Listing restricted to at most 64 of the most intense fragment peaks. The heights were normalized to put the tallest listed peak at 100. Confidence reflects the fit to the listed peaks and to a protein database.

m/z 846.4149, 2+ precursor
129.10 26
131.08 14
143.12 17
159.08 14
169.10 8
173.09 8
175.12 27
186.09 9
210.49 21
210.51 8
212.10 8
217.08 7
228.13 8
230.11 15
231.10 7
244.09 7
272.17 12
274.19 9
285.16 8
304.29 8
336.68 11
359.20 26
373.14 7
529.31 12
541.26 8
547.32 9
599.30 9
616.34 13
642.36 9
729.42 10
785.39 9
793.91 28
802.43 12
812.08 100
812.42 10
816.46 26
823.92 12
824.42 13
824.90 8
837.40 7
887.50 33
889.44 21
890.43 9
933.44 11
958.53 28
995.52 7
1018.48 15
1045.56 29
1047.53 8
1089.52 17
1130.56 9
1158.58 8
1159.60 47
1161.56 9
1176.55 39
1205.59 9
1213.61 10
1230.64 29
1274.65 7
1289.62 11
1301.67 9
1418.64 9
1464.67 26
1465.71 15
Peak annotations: y1 = 175.12, y2 = 272.17, y3 = 359.20, y5 = 529.31, y6 = 616.34, y7 = 729.42, y8 = 816.46, y9 = 887.50, y10 = 958.53, y11 = 1045.56, y12 = 1159.60, y13 = 1230.64, y14 = 1301.67, y13-17 = 1213.61, y17-18^2 = 793.91, b3-18 = 244.09, b4-18 = 373.14, parent-18^2 = 837.40, SAA-18 internal = 212.10, SAA internal = 230.11
Plausible peptides:
* SSSEAANSAASLSAVSPR, near certain, 99%
Chemical formula: C67H114N22O29; Precursor error: +1.8 ppm; Matched intensity: 39%; Observed mass: 1690.815 Da

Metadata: Sample: Toxoplasma gondii GT1. The study characterises Daughter Cell Scaffold proteins (DCS1, DCS2, PP2A-B2/DCS3) needed for cytokinetic abscission in Toxoplasma gondii tachyzoites. HA-tagged auxin-degradable strains and the parental Tir1 strain were used in anti-HA co-immunoprecipitations, with input and bound fractions analysed by mass spectrometry to find interacting partners. Tachyzoite lysates immunoprecipitated with anti-HA (Protein A beads); inputs urea/trypsin digested, IPs digested with iST kit (Trypsin/LysC); nanoLC C18 90 min gradient on Q Exactive HF, DDA top20 HCD. Proteins were cut into peptides with trypsin.